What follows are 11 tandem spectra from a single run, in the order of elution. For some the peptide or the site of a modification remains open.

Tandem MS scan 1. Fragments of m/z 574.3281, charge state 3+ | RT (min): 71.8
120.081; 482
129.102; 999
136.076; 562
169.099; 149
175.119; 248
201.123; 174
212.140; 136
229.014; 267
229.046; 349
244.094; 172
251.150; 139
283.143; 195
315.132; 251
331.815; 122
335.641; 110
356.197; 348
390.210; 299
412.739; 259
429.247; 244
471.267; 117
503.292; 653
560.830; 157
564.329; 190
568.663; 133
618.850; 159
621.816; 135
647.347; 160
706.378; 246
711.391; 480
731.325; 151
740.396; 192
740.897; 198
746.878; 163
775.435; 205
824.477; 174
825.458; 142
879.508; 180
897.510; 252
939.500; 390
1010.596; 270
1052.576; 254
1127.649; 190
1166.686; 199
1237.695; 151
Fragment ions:
mz,ion
503.292,y5
711.391,y7
939.500,y9
356.197,y7 2+
390.210,y4
1010.596,b9
412.739,y8 2+
1052.576,y10
897.510,b8
315.132,N(deam)QA internal
175.119,y1
740.897,y14 2+ M+1
740.396,y14 2+
879.508,b8-H2O
824.477,y8
618.850,y12 2+
568.663,prec-NH3 3+
Suggested sequence: KLN(deam)QALLDLHALGSAR
Confidence: leaning
Competing matches: KLNQ(deam)ALLDLHALGSAR (doubtful)

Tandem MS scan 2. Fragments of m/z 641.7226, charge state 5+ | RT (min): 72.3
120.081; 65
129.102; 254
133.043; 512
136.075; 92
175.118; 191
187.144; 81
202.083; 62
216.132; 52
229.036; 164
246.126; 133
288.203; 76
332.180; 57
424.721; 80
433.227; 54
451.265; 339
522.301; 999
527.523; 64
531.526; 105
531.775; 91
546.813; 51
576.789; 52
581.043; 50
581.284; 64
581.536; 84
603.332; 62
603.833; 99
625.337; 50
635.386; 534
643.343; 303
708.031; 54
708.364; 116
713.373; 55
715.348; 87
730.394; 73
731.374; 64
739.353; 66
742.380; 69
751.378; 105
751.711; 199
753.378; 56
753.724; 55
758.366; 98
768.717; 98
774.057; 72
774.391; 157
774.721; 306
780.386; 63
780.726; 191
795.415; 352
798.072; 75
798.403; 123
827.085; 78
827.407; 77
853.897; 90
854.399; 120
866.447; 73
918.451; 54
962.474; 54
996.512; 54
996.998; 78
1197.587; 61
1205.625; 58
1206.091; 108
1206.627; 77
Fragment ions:
mz,ion
522.301,y4
635.386,y5
133.043,C(cam) immonium
795.415,y6
451.265,y3
643.343,b12-H2O 2+
751.711,b20 3+ M+1
780.726,y20 3+
175.118,y1
708.364,b19 3+
751.378,b20 3+
603.833,b11 2+
136.075,Y immonium
424.721,b8-NH3 2+
1206.627,b11
288.203,y2
866.447,y7
780.386,b21 3+
202.083,b2
332.180,b6 2+
433.227,b8 2+
216.132,SK internal
Suggested sequence: NSKPVHTTILN(deam)PHIHLM(ox)GDESAC(cam)IAYIR
Confidence: tentative
Competing matches: NSKPVHTTILN(deam)P(ox)HIHLMGDESAC(cam)IAYIR (doubtful)

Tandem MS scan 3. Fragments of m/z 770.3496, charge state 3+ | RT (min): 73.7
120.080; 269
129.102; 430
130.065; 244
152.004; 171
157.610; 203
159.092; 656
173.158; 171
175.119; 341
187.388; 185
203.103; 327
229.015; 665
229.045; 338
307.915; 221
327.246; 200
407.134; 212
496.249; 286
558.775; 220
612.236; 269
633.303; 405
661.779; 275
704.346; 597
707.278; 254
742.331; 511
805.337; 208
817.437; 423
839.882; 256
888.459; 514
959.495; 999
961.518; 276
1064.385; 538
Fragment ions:
mz,ion
959.495,y9
159.092,W immonium
704.346,y6
1064.385,b9
888.459,y8
817.437,y7
633.303,y5
175.119,y1
203.103,a2
496.249,y4
Suggested sequence: TEDAKDC(cam)DEWVAAIAHASYR as its M+1 isotope
Confidence: fairly confident
Bond coverage: 8 of 19

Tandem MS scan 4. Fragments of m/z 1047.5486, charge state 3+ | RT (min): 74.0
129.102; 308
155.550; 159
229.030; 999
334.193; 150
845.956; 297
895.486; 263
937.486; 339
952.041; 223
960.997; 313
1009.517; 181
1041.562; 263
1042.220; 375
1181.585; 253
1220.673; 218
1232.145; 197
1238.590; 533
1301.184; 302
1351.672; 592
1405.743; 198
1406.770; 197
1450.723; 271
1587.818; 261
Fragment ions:
mz,ion
1351.672,y12
1238.590,y11
937.486,y8
960.997,y17 2+
1301.184,b24-H2O 2+
845.956,b15 2+
1450.723,y13
895.486,b16 2+
1041.562,prec-H2O 3+
1587.818,y14
1181.585,y10
952.041,b17 2+
1220.673,b11
1405.743,y25 2+
1232.145,y22 2+
1009.517,y18-NH3 2+
Suggested sequence: N(deam)SKPIHTTILNPHVHVIGEDAAC(cam)IAYIR
Confidence: leaning
Competing matches: NSKPIHTTILN(deam)PHVHVIGEDAAC(cam)IAYIR (doubtful)

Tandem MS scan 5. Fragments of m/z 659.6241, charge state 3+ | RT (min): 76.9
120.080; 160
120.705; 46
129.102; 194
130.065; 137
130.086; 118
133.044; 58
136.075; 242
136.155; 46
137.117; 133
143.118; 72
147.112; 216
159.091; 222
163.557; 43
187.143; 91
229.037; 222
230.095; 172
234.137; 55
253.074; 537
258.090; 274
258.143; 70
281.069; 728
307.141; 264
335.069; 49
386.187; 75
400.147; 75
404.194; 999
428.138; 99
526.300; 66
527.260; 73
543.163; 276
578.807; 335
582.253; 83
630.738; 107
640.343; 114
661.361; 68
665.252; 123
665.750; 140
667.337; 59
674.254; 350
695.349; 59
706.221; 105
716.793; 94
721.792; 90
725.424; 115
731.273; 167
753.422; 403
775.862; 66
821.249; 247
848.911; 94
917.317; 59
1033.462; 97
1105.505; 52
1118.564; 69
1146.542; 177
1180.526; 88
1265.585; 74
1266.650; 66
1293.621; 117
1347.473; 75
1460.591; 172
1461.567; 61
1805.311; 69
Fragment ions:
mz,ion
404.194,y3
281.069,b2
253.074,a2
674.254,b11 2+
578.807,y10 2+
543.163,b4
258.090,PC(cam) internal
307.141,y2
821.249,b6
136.075,Y immonium
147.112,y1
129.102,y1-H2O
230.095,PC(cam)-CO internal
1460.591,b12
120.080,F immonium
665.750,b11-H2O 2+ M+1
665.252,b11-H2O 2+
130.086,y1-NH3
640.343,PARDSL internal
630.738,b10 2+
706.221,b5
428.138,b3
721.792,b12-H2O 2+
386.187,y3-H2O
400.147,a3
133.044,C(cam) immonium
Suggested sequence: C(pyrocam)HFDYDPARDSLIPC(cam)K
Confidence: leaning

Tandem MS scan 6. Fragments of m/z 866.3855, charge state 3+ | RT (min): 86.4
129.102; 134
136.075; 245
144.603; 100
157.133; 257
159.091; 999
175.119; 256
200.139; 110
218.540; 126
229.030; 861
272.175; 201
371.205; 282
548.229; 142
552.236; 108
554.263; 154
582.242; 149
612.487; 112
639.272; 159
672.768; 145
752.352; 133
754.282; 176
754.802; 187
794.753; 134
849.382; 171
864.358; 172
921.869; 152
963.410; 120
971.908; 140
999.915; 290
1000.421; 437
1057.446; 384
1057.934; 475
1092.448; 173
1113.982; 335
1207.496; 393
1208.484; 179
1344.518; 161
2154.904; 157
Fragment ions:
mz,ion
159.091,W immonium
1000.421,y17 2+ M+1
1057.446,y18 2+
1113.982,y19 2+
999.915,y17 2+
371.205,b3
157.133,a2
175.119,y1
136.075,Y immonium
1092.448,y9
864.358,y14 2+
1344.518,y11
672.768,y11 2+
548.229,y4
963.410,y8
Suggested sequence: ALWLDGTLGYYHDETAQDEEDR
Confidence: fairly confident
Bond coverage: 9 of 21

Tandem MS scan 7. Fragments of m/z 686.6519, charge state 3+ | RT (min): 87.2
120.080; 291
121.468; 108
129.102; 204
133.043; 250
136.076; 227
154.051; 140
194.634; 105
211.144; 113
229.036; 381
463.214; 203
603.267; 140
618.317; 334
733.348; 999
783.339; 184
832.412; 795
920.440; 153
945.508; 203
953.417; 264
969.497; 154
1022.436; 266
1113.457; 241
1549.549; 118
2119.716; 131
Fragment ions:
mz,ion
733.348,y6
832.412,y7
618.317,y5
120.080,F immonium
953.417,b8
133.043,C(cam) immonium
1113.457,b9
136.076,Y immonium
945.508,y8
Suggested sequence: GYGHYFDLC(cam)LVN(deam)SNLER
Confidence: fairly confident
Bond coverage: 5 of 16

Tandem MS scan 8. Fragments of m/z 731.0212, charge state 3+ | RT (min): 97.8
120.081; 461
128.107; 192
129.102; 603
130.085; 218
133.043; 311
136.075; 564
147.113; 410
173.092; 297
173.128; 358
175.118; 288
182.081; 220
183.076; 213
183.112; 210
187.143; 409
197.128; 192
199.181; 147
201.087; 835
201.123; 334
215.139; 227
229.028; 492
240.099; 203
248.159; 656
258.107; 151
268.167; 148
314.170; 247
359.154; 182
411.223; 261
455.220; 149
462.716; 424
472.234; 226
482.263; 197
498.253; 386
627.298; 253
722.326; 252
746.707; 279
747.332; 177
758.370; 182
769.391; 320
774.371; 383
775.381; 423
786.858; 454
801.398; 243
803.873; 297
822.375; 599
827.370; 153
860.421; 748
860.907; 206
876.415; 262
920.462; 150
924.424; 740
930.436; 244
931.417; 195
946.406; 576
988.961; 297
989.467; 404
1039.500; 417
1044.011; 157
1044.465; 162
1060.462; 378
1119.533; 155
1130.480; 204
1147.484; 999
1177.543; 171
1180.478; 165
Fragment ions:
mz,ion
860.421,y15 2+
248.159,y2
129.102,y1-H2O
136.075,Y immonium
120.081,F immonium
1039.500,y18 2+
147.113,y1
187.143,a2
989.467,y17 2+ M+1
803.873,y14 2+
988.961,y17 2+
411.223,y3
627.298,y11-H2O 2+
930.436,y8
215.139,b2
472.234,b4
130.085,y1-NH3
482.263,y4
197.128,b2-H2O
758.370,y6
359.154,TEQ internal
747.332,y13 2+
1044.465,y9
920.462,b8
455.220,b4-NH3
Suggested sequence: ITEQLIEAINNGDFEAYTK, carrying a sodium ion in place of a proton (+21.982 Da) at an undetermined site
Confidence: fairly confident

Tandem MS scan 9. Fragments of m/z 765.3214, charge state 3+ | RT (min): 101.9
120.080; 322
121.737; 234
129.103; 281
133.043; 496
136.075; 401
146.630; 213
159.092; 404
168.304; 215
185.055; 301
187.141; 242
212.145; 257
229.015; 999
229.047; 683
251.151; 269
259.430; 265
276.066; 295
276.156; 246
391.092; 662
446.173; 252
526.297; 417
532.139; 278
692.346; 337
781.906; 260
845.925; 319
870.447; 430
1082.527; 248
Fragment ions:
mz,ion
391.092,b3
133.043,a1
870.447,y7
526.297,y4
159.092,W immonium
276.066,b2
129.103,y1-H2O
1082.527,y9-CH4SO
276.156,y2
Suggested sequence: C(cam)DDWESGLNAM(ox)EC(cam)ALHLEK
Confidence: leaning
Competing matches: C(cam)DDW(ox)ESGLNAMEC(cam)ALHLEK (doubtful)

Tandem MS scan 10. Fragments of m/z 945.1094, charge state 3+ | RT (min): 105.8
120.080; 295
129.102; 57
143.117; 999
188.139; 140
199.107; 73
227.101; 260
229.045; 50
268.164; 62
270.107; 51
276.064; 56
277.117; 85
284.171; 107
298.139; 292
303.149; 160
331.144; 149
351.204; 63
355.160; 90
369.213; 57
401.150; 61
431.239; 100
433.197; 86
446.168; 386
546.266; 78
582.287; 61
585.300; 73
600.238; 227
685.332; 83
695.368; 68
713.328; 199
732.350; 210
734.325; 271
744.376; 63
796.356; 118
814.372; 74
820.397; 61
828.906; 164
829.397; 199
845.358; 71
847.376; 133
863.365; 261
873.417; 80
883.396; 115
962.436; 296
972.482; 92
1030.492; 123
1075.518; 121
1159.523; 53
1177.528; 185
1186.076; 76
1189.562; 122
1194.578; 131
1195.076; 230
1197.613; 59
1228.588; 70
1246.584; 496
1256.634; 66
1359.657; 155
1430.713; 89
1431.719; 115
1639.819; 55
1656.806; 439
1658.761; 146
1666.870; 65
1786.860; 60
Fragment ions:
mz,ion
143.117,a1
1246.584,y11
1656.806,y15
446.168,b3
962.436,y8
120.080,F immonium
298.139,PEA internal
734.325,y6
863.365,y7
227.101,EP internal
1195.076,y22 2+ M+1
600.238,b5
713.328,b6
1177.528,b10
828.906,y15 2+
303.149,a2
1359.657,y12
331.144,b2
1194.578,y22 2+
1189.562,y10
1075.518,y9
796.356,b7-H2O
883.396,b8-H2O
1431.719,y13 M+1
284.171,y2
431.239,y3
1430.713,y13
277.117,FE internal
685.332,a6
546.266,y4
1186.076,y22-NH3 2+
814.372,b7
199.107,EP-CO internal
845.358,y7-H2O
1228.588,y11-H2O
268.164,PGL internal
582.287,PEALGN internal
820.397,y15-NH3 2+
369.213,PGLT internal
129.102,y1-H2O
276.064,C(cam)D internal
270.107,DPG internal
Suggested sequence: (cam)-IC(cam)DPGLTSFEPEALGNLVEGMDFHK
Confidence: fairly confident
Bond coverage: 17 of 24

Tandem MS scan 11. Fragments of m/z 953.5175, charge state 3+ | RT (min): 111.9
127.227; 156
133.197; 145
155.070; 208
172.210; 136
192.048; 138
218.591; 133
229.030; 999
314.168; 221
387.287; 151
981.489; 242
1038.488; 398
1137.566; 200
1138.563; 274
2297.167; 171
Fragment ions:
mz,ion
1038.488,y9
1138.563,y10 M+1
981.489,y8
314.168,b3
1137.566,y10
Suggested sequence: EALLADPVFGPILASLLVGPC(cam)ALEYTK as its M+1 isotope
Confidence: tentative

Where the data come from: Organism of origin: Homo sapiens. Experimental condition: material: frontal cortex; clinical group: Alzheimer's disease. Digest: trypsin. MS2 spectra: HCD, acquired on Orbitrap Eclipse.